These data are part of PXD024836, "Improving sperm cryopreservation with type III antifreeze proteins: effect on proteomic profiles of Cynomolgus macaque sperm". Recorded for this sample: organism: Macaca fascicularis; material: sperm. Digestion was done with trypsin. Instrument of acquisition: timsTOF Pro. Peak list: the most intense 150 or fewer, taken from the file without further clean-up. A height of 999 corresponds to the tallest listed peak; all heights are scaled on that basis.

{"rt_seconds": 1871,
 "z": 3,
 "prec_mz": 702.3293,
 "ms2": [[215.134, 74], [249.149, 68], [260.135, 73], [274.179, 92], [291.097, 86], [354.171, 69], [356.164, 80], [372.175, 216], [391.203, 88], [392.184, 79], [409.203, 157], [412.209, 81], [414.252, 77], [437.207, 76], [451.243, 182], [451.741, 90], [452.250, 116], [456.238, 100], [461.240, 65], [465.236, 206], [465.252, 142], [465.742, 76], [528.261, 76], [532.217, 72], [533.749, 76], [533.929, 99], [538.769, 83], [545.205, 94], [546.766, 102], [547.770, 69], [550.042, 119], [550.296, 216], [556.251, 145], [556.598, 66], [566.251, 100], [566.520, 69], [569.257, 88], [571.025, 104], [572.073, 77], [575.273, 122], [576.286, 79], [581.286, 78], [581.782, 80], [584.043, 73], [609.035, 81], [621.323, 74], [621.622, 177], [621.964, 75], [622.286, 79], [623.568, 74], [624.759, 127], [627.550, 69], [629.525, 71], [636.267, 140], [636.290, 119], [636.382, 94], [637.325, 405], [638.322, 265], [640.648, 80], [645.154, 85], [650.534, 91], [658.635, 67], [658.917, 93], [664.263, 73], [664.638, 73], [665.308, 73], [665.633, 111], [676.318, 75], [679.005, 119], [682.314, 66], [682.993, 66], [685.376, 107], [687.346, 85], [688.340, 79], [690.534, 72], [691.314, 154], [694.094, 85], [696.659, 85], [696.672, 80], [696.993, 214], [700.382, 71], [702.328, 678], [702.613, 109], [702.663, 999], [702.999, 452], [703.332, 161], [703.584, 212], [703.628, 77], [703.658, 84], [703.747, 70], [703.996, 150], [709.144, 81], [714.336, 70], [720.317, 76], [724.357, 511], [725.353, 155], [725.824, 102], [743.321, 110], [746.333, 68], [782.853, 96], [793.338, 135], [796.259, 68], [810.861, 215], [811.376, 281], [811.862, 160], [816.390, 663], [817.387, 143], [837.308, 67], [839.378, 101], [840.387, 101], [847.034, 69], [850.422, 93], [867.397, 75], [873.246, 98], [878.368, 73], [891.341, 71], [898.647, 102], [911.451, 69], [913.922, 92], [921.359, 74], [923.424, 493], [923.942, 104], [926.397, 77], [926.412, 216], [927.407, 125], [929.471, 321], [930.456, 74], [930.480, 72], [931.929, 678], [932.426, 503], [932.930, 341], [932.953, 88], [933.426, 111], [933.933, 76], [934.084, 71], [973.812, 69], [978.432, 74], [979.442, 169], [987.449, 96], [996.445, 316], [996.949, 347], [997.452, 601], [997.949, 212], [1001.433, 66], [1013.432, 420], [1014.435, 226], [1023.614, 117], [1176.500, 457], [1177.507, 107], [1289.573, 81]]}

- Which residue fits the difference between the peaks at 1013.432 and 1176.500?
  The gap is 163.068, which matches tyrosine (Y), residue mass 163.063.

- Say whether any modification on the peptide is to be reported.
  None.

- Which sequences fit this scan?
  LEELGHHIYSSDSSFEVR
Certainty: 99%

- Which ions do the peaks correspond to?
  215.13	a2
274.18	y2
354.17	y6-NH3(2+)
372.18	b3
437.21	int ELGH
456.24	b8-H2O(2+)
465.24	b8(2+)
465.74	b8(2+) isotope
546.77	b9(2+)
550.30	y4
581.29	b10-H2O(2+)
581.78	b10-H2O(2+) isotope
621.62	y16(3+)
636.29	y11-H2O(2+)
637.33	y5
664.64	y17(3+)
682.31	b12-H2O(2+)
691.31	b12(2+)
696.66	p-NH3(3+)
702.33	p(3+)
702.66	p(3+) isotope
703.00	p(3+) 2nd isotope
703.33	p(3+) 3rd isotope
724.36	y6
725.82	b13-H2O(2+)
810.86	y14(2+)
816.39	b7
817.39	b7 isotope
839.38	y7
840.39	y7 isotope
867.40	y15(2+)
911.45	b8-H2O
923.42	y16-NH3(2+)
926.41	y8
927.41	y8 isotope
929.47	b8
930.48	b8 isotope
931.93	y16(2+)
932.43	y16(2+) isotope
932.93	y16(2+) 2nd isotope
933.43	y16(2+) 3rd isotope
987.45	y17-H2O(2+)
996.45	y17(2+)
996.95	y17(2+) isotope
997.45	y17(2+) 2nd isotope
997.95	y17(2+) 3rd isotope
1013.43	y9
1014.44	y9 isotope
1176.50	y10
1177.51	y10 isotope
1289.57	y11